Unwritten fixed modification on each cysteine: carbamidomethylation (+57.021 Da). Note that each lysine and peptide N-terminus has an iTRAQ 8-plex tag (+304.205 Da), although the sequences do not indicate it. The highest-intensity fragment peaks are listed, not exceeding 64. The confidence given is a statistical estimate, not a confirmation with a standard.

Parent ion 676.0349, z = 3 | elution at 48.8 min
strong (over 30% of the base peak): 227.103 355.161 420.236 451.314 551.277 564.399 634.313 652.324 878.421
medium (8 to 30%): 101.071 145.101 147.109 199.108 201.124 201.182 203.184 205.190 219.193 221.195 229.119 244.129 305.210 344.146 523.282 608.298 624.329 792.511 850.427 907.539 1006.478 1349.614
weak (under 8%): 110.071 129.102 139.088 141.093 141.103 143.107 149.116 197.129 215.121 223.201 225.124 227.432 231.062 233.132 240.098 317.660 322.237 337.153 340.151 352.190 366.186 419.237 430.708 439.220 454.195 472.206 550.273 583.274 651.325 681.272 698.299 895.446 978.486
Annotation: y1 = 451.31; y2 = 564.40; y4 = 792.51; y5 = 907.54; b1 = 420.24; b2 = 551.28; b3 = 652.32; b5 = 878.42; b6 = 1006.48; b9 = 1349.61; b3-H2O = 634.31; a2 = 523.28; a3 = 624.33; a5 = 850.43; a6 = 978.49; internal-TP = 199.11; internal-LD-CO = 201.12; internal-PE = 227.10; internal-LD = 229.12; internal-DD = 231.06; internal-LDD = 344.15; internal-PEQ = 355.16; internal-PEQLDD = 698.30; Imm-Q = 101.07; cleaved tag = 305.21
Match: DMTPEQLDDILK, confident, 99%
PTMs: only the fixed ones | Formula: C74[13C]14H148N20[15N]2O29S | Monoisotopic mass: 2025.0914 Da | Precursor error: -4.2 ppm | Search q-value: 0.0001 | Precursor neutral mass: 2025.083 Da

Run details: The origin of the sample is Capra hircus. Sample conditions: strain: Anhui white goat; material: ovary; itraq mix: prepubertal and pubertal ovaries. Cleaved with trypsin. Data acquired on Q Exactive HF.